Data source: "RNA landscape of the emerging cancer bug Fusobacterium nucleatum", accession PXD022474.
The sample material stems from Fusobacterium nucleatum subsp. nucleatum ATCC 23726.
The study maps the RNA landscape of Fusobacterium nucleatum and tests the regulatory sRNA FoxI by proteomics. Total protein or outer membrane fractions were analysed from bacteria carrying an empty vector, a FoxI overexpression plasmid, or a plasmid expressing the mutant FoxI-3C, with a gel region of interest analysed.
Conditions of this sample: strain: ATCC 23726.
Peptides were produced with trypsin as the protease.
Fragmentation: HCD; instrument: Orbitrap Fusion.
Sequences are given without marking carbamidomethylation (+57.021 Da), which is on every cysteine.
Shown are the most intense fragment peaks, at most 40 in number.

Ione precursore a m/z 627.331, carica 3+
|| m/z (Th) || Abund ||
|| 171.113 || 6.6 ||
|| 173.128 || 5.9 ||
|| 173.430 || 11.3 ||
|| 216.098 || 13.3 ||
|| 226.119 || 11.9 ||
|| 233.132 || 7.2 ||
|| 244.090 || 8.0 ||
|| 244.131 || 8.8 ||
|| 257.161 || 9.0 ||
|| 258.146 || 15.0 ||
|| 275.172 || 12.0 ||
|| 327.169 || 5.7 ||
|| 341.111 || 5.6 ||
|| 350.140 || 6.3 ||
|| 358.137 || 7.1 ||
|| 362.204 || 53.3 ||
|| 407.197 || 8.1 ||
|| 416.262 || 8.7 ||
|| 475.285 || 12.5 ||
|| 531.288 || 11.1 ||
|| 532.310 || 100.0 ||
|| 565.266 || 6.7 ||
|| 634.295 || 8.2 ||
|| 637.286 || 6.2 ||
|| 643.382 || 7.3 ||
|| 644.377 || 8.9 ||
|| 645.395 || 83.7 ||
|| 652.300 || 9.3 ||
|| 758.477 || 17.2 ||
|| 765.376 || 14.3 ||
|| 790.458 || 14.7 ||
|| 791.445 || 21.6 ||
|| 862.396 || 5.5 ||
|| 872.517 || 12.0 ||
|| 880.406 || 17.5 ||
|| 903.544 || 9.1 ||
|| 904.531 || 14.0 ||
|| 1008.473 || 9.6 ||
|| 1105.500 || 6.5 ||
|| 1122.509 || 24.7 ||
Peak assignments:
y2+	275.172
y3+	362.204
y4+	475.285
y5+	532.310
y6+	645.395
y7+	758.477
y8+	872.517
b2+	244.131
b3+	407.197
b5+	565.266
b6+	652.300
b7+	765.376
b8+	880.406
b9+	1008.473
b10+	1122.509
y2-H2O+	257.161
y2-NH3+	258.146
b2-H2O+	226.119
b6-H2O+	634.295
b8-H2O+	862.396
b10-NH3+	1105.500
internal LG	171.113
internal SQ	216.098
internal DQN	358.137
Ranking:
1) DKYGTSLDQNLLGISQK (99%)
PTMs: none | Chemical formula: C81H134N22O29 | Matched intensity: 76% | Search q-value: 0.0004 | Taxon: Fusobacterium nucleatum | Neutral mass: 1878.971 Da | Order not fixed by the main ion series: D1-K2, G4-T5, Q16-K17
Likely co-fragmented peptide: TTM(ox)IFINQIR/2 at m/z 626.84, with b3+ 350.140, y3+ 416.262, y6+ 790.458, y7+ 903.544